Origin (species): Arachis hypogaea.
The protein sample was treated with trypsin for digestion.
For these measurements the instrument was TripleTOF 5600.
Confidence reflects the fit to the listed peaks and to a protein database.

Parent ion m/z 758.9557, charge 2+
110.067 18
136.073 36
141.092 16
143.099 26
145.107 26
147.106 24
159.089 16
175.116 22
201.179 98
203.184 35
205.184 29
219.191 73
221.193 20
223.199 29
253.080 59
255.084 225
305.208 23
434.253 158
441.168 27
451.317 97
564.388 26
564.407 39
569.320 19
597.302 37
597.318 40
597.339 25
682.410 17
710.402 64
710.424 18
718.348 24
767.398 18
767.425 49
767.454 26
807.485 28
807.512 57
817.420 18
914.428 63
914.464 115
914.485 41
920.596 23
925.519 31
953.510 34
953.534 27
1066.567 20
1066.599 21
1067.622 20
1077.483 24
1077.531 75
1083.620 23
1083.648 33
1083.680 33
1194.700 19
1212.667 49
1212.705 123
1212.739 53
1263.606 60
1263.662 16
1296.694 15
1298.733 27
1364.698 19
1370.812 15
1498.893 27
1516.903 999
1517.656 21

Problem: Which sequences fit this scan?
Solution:
  [+304.2054]-EYLGWLK[+304.2054] | high, 99%

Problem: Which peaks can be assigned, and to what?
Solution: Y immonium at 136.073; W immonium at 159.089; b1 at 434.253; y1 at 451.317; y2 at 564.407; a2 at 569.320; b2 at 597.318; a3 at 682.410; b3 at 710.402; b4 at 767.425; y4 at 807.512; y5 at 920.596; b5 at 953.510; b6 at 1066.599; y6 at 1083.648; p at 1516.903

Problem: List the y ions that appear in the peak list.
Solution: y1, y2, y4, y5 and y6.

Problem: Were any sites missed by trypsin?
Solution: Zero.

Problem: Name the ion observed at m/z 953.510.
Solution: m/z 953.510 is due to b5, that is, the first 5 residues (EYLGW), charge 1+.